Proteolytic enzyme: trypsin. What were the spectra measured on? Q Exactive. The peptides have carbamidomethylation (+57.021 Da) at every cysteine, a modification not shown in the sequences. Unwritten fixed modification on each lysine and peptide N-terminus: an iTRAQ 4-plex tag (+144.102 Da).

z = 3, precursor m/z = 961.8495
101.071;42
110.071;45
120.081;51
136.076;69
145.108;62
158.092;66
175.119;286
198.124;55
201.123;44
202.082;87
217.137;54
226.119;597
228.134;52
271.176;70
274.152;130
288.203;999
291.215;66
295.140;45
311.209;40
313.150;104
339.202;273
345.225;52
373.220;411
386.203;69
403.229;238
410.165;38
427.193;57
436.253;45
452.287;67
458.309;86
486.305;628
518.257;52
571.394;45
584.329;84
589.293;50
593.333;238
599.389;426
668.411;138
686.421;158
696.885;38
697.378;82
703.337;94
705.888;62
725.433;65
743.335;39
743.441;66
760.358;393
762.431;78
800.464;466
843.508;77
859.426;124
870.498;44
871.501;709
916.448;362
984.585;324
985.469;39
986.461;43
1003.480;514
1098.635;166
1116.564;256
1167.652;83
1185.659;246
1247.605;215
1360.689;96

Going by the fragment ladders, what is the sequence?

Precursor m/z 961.8495, charge 3+, neutral mass 2882.527 Da.

With water plus a proton (19.018) as the starting point, the y ladder from the C-terminus reads:
y1 175.119: +156.101 = R
y2 288.203: +113.084 = L/I
y3 403.229: +115.026 = D
y4 518.257: +115.028 = D
y5 589.293: +71.036 = A
y6 703.337: +114.044 = N
y7 760.358: +57.021 = G
y8 859.426: +99.068 = V
y9 916.448: +57.022 = G
y10 1003.480: +87.032 = S
y11 1116.564: +113.084 = L/I
y12 1247.605: +131.041 = M
y13 1360.689: +113.084 = L/I
Intact peptide (MH+) less the final y ion: 1522.84 = a gap, not read here

b series | from N-terminus | start H+ (1.007):
b1 274.152: +273.145 = E with the terminal +144.10
b2 373.220: +99.068 = V
b3 486.305: +113.085 = L/I
b4 599.389: +113.084 = L/I
b5 686.421: +87.032 = S
b6 743.441: +57.020 = G
b7 800.464: +57.023 = G
b8 871.501: +71.037 = A
b9 984.585: +113.084 = L/I
b10 1098.635: +114.050 = N
b11 1185.659: +87.024 = S

Joining the ladders at b 1185.659 and y 1360.689: 338.19 = a gap, not read here

Reading, N- to C-terminus: EVLLSGGALNS(338.19 Da)LMLSGVGNADDLR (unresolved stretches are given as masses). Mass does not tell L from I, so L stands for either.

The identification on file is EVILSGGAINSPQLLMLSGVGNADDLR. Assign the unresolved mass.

- PQL: calculated 338.195, observed 338.19
Whole peptide: calculated 2882.529 Da, measured 2882.527.

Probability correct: 0.99
Labelled peaks: 101.07 is imm. Q, 145.11 is whole tag, 158.09 is y1-17, 175.12 is y1, 198.12 is internal PQ-28, 201.12 is internal LS, 202.08 is internal NS, 226.12 is internal PQ, 228.13 is internal IN, 271.18 is y2-17, 274.15 is b1, 288.20 is y2, 295.14 is internal SPQ-18, 313.15 is internal SPQ, 339.20 is internal PQL, 345.23 is a2, 373.22 is b2, 386.20 is y3-17, 403.23 is y3, 427.19 is internal NSPQ, 452.29 is internal PQLL, 458.31 is a3, 486.31 is b3, 518.26 is y4, 571.39 is a4, 589.29 is y5, 599.39 is b4, 668.41 is b5-18, 686.42 is b5, 703.34 is y6, 725.43 is b6-18, 743.34 is y7-17, 743.44 is b6, 760.36 is y7, 800.46 is b7, 843.51 is a8, 859.43 is y8, 871.50 is b8, 916.45 is y9, 984.59 is b9, 985.47 is y10-18, 986.46 is y10-17, 1003.48 is y10, 1098.64 is b10, 1116.56 is y11, 1167.65 is b11-18, 1185.66 is b11, 1247.61 is y12, 1360.69 is y13